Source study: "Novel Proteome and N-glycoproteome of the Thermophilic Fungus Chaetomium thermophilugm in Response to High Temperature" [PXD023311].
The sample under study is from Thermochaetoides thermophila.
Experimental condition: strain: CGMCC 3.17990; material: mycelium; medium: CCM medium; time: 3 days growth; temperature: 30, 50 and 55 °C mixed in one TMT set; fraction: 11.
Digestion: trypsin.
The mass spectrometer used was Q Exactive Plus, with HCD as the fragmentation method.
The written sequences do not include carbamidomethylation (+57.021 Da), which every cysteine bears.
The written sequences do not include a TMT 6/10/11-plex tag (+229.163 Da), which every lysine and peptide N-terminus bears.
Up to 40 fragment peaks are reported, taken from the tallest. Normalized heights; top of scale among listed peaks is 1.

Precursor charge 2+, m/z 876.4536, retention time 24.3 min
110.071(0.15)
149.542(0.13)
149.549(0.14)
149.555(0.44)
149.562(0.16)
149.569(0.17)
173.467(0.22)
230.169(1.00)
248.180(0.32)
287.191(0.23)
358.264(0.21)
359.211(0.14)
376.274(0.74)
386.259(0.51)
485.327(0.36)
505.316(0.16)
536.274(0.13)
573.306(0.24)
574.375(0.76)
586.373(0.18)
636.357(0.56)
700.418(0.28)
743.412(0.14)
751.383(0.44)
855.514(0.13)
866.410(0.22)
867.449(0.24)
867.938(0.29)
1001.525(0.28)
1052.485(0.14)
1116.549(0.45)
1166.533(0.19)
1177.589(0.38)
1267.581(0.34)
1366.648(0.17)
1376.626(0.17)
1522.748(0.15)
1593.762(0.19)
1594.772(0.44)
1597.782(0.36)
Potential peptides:
1. GVVTNWDDMEK [high, 99%]
Modified residues: only the fixed ones; Precursor mass error: -2.2 ppm; Species: Chaetomium thermophilum; Neutral mass: 1750.893 Da; Cleavage: one end was not made by the enzyme; Order not shown by the fragments: none
Interpreted peaks: 376.274 y1, 505.316 y2, 636.357 y3, 751.383 y4, 866.410 y5, 1052.485 y6, 1166.533 y7, 1267.581 y8, 1366.648 y9, 287.191 b1, 386.259 b2, 485.327 b3, 586.373 b4, 700.418 b5, 1001.525 b7, 1116.549 b8, 1376.626 b10, 358.264 a2, 867.449 prec-H2O^2+, 867.938 prec-NH3^2+, 230.169 cleaved tag